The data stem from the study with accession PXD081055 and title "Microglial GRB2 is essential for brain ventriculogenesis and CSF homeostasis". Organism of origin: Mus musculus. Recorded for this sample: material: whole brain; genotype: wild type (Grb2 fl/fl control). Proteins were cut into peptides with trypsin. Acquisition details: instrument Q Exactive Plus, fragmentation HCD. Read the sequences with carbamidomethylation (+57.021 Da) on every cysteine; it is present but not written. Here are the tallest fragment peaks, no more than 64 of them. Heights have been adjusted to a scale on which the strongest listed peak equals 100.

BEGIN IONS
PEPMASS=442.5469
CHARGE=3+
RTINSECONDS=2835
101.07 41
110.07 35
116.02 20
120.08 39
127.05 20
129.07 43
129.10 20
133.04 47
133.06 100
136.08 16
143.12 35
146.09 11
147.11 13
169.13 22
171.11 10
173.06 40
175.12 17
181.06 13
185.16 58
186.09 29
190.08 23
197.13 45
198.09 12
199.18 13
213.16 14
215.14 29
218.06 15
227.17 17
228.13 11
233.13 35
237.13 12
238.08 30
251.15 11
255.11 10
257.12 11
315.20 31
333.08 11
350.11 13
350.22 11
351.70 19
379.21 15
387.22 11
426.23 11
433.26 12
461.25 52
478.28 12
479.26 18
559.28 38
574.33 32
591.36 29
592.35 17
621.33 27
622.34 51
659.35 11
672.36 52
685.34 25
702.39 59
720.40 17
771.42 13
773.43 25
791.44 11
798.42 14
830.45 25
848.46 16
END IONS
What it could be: {"EIVHIQAGQCGN": 0.50, "EIVHLQAGQCGN": 0.50}
Leucine and isoleucine cannot be told apart here.
Measured neutral mass: 1324.619 Da
Ions assigned (best match): imm. Q at 101.07; imm. H at 110.07; imm. C(cam) at 133.04; y1+ at 133.06; y2-NH3+ at 173.06; y2+ at 190.08; a2+ at 215.14; int(QAG) at 257.12; y3-NH3+ at 333.08; y3+ at 350.11; int(IVH) at 350.22; b6-H2O++ at 351.70; int(HIQ) at 379.21; b7-H2O++ at 387.22; b4-H2O+ at 461.25; int(VHIQ) at 478.28; b4+ at 479.26; b5-H2O+ at 574.33; b5+ at 592.35; b6-H2O+ at 702.39; b6+ at 720.40; b7-H2O+ at 773.43; b7+ at 791.44; b8-H2O+ at 830.45; b8+ at 848.46